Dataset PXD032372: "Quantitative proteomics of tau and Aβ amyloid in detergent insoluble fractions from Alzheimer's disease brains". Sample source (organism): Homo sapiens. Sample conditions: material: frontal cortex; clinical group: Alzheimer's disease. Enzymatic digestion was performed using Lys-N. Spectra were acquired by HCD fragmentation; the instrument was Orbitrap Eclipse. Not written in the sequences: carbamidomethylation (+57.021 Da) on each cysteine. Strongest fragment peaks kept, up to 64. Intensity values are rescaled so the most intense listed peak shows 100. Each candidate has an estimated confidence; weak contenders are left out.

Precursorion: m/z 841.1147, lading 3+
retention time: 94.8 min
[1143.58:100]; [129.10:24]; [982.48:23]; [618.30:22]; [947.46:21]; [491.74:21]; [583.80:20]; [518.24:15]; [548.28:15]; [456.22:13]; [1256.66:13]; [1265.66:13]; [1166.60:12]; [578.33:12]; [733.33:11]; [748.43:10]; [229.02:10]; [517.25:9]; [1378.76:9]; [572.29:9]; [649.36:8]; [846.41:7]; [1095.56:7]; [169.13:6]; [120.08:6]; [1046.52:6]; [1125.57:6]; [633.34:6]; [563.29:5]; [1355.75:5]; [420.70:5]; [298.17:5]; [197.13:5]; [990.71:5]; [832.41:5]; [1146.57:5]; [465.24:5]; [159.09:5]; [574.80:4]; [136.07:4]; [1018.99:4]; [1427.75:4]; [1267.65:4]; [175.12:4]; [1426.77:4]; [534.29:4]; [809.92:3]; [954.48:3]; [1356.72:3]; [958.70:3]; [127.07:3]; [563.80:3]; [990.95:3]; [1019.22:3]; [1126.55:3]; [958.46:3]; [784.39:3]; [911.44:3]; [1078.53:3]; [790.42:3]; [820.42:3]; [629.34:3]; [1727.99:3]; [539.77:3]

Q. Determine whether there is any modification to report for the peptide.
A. No, none.

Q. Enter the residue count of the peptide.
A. Length: 25 residues.

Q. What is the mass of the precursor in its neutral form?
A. Neutral mass: 2520.322 Da; formula: (m/z − 1.00728) × 3.

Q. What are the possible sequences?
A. KNSGMPPGAAAIAVLPVTLDTPMNR
Conf.: 99%

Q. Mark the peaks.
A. 175.12 = y1, 517.25 = y4, 618.30 = y5, 733.33 = y6, 846.41 = y7, 947.46 = y8, 1046.52 = y9, 1143.58 = y10, 572.29 = y10²⁺, 1256.66 = y11, 1355.75 = y12, 1426.77 = y13, 518.24 = b5, 420.70 = b9²⁺, 911.44 = b10, 456.22 = b10²⁺, 982.48 = b11, 491.74 = b11²⁺, 1095.56 = b12, 548.28 = b12²⁺, 1166.60 = b13, 583.80 = b13²⁺, 1265.66 = b14, 633.34 = b14²⁺, 1378.76 = b15, 1125.57 = y10-H2O, 1126.55 = y10-NH3, 563.29 = y10-H2O²⁺, 1078.53 = b12-NH3, 539.77 = b12-NH3²⁺, 574.80 = b13-H2O²⁺, 954.48 = a11, 169.13 = int PV-CO, 197.13 = int PV, 298.17 = int PVT, 465.24 = int PPGAAA

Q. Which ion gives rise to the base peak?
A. m/z 1143.58 corresponds to y10, i.e. the last 10 residues (PVTLDTPMNR), charge 1+.

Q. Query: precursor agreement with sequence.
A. Calculation gives m/z 841.1137, hence an error of +1.2 ppm.